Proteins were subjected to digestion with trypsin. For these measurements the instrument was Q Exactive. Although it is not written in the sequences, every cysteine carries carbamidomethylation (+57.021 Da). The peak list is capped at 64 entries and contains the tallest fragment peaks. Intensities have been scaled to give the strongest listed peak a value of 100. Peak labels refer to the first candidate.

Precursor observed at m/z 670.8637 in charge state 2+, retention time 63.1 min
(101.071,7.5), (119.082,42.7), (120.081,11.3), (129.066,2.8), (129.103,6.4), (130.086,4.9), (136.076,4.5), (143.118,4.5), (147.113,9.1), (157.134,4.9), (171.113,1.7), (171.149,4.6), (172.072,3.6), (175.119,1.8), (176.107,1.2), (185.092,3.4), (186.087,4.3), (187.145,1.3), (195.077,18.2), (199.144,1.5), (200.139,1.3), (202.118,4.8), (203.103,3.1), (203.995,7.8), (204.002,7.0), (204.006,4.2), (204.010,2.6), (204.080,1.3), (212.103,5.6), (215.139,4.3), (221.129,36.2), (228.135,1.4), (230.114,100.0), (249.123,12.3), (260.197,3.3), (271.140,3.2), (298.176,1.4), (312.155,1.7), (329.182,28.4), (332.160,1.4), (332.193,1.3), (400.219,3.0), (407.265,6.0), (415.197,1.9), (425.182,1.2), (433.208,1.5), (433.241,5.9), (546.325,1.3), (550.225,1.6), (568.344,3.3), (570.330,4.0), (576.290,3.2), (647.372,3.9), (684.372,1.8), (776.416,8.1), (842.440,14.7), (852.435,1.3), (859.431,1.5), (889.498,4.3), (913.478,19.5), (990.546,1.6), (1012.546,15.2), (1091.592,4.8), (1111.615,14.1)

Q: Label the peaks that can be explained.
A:
y1 +K	147.113
y2 +I	260.197
y3 +F	407.265
y4 +Y	570.330
y5 +N	684.372
y7 +GT	842.440
y8 +A	913.478
y9 +V	1012.546
y10 +V	1111.615
b2 +TQ	230.114
b3 +V	329.182
y1-H2O	129.103
y1-NH3	130.086
b2-H2O	212.103
b3-NH3	312.155
a2	202.118
internal-AG	129.066
internal-VA-CO	143.118
internal-VA	171.113
internal-VV-CO	171.149
internal-VV	199.144
internal-QV-CO	200.139
internal-QV	228.135
internal-NYF	425.182
Q immonium	101.071
F immonium	120.081
Y immonium	136.076

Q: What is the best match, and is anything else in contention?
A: TQVVAGTNYFIK
Estimated probability: 0.99

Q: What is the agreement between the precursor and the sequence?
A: Theoretical m/z = 670.8641, thus error = -0.6 ppm.

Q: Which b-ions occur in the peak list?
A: b2 and b3.